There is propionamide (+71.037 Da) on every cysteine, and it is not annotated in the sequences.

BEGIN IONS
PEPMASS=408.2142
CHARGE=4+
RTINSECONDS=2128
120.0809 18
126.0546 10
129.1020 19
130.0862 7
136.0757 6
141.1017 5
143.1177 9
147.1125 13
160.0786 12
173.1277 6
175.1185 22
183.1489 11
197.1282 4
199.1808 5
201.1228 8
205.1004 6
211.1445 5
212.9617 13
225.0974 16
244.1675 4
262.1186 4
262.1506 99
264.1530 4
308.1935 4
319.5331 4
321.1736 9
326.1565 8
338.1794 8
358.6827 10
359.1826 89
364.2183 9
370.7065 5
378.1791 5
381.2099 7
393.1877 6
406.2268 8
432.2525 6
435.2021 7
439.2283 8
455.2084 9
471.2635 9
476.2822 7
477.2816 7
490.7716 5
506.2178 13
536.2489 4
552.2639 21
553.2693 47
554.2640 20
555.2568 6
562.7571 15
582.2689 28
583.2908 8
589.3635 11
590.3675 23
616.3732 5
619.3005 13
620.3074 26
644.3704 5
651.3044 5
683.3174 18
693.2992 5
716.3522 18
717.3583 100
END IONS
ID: KEFVHVAPAPDTYR (probable, 90%)
Molecular formula: C75H112N20O21; Error: -2.1 ppm; Explained intensity: 13%; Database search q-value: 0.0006; Protein match: Ethanolamine-phosphate phospho-lyase (ETNPPL, Q5E9S4); Protein positions: 162-175; Taxon: Bos taurus; Neutral mass: 1628.828 Da; Residues whose order the peaks leave open: K1-H5, P8-A9
Ions assigned:
- y1 +R, 175.1185
- y2 +Y, 338.1794
- y3 +T, 439.2283
- y4 +D, 554.2640
- y5 +P, 651.3044
- y5 2+, 326.1565
- b5 2+, 321.1736
- b6 2+ +V, 370.7065
- b7 2+ +A, 406.2268
- y4-H2O, 536.2489
- immonium F, 120.0809
- immonium Y, 136.0757

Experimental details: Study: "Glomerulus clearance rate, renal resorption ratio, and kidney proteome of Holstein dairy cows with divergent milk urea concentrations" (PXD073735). Sampled organism(s): Bos taurus. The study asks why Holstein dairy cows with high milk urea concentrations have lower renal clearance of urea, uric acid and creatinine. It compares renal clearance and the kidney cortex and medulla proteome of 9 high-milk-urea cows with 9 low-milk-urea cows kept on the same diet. Experimental condition: strain: German Holstein; material: kidney cortex and medulla; medium: total mixed ration, 15% crude protein. The proteins underwent trypsin digestion. Instrument for these spectra: Q Exactive HF.